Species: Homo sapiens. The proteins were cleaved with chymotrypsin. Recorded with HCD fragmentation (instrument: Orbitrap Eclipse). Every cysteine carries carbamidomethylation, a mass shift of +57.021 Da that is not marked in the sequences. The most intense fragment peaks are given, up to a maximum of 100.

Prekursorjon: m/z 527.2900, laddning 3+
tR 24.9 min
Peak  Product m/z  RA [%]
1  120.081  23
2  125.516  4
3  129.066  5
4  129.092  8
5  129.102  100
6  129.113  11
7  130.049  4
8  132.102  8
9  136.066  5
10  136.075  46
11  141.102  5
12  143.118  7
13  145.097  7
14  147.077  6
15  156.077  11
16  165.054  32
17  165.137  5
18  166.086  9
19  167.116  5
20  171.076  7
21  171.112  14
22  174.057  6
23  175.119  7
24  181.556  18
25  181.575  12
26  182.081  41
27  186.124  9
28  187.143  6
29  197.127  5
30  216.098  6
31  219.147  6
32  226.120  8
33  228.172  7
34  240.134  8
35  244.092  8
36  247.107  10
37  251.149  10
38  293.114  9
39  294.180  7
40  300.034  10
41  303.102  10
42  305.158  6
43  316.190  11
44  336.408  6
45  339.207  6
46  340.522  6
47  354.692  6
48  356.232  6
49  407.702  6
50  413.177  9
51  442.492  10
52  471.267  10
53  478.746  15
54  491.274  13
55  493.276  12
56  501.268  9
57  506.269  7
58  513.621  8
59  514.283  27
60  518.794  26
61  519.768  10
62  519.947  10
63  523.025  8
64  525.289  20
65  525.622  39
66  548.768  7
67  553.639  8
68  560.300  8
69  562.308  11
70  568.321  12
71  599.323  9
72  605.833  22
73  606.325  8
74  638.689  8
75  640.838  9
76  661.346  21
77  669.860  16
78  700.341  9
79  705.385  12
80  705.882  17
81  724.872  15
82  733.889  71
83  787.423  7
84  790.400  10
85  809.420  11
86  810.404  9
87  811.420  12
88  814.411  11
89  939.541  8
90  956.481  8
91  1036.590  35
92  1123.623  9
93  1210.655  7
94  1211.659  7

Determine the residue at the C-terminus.
Leucine or isoleucine, L/I.

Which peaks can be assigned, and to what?
m/z 129.113: imm R
m/z 132.102: y(1)+
m/z 143.118: a(2)+
m/z 171.112: b(2)+
m/z 501.268: y(5)+
m/z 518.794: y(10)++
m/z 562.308: y(11)++
m/z 605.833: y(12)++
m/z 661.346: y(13)-NH3++
m/z 669.860: y(13)++
m/z 705.385: y(14)++
m/z 705.882: y(14)++ 13C
m/z 724.872: b(15)++
m/z 733.889: y(15)++
m/z 939.541: y(9)+
m/z 1036.590: y(10)+
m/z 1123.623: y(11)+
m/z 1210.655: y(12)+
m/z 1211.659: y(12)+ 13C

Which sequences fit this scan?
IGAQSSPGPKRPGNTL - secure, 99%

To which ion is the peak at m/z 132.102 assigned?
The identity of the m/z 132.102 peak is y(1)+: the last residue (L), charge 1+.

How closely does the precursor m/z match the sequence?
The m/z calculates to 527.2899, so the error is +0.2 ppm.

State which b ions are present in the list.
b2 and b15.